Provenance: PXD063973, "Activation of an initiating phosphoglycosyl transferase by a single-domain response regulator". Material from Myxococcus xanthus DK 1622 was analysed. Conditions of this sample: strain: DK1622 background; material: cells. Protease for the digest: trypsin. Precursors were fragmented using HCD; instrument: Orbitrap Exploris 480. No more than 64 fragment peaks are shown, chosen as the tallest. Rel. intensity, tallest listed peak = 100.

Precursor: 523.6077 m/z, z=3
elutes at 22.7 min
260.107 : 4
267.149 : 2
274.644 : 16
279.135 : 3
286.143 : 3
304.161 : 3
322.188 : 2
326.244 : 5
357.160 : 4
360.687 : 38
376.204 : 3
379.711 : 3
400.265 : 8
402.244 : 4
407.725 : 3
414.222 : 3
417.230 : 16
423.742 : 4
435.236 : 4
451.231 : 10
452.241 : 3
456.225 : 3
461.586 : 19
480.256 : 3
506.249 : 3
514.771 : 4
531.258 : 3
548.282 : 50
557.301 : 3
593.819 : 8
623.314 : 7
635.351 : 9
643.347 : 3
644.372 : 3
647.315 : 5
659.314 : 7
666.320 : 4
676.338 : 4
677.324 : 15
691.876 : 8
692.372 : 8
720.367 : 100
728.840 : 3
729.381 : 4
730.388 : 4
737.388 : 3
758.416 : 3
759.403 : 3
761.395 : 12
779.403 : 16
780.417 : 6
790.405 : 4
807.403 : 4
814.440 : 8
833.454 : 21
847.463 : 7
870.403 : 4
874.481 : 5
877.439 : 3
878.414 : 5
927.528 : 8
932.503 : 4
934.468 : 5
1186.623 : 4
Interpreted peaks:
  304.161 y2 +ER
  548.282 y4 +PF
  274.644 y4++
  677.324 y5 +E
  790.405 y6 +I
  877.439 y7 +S
  934.468 y8 +G
  322.188 b3 +LAH
  451.231 b4 +E
  635.351 b6 +AI
  692.372 b7 +G
  779.403 b8 +S
  531.258 y4-NH3
  659.314 y5-H2O
  761.395 b8-H2O
  874.481 b9-H2O
Rank 1: LAHEAIGSIEPFER (confidence 0.99)
Calculated monoisotopic mass: 1567.7995 Da
Share of listed intensity explained: 31%
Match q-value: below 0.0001
Protein match: isochorismate synthase (MXAN_3646, Q1D690)
Organism: Myxococcus xanthus
Order taken from the database: L1-H3, A5-I6, P11-F12, E13-R14
Further peaks fit a co-eluting peptide: TSPVC[Carbamidomethyl]VLGEDIPKR, 3+, precursor 524.28. Ions: y3 400.265, y7 814.440, y8 927.528, y10 1186.623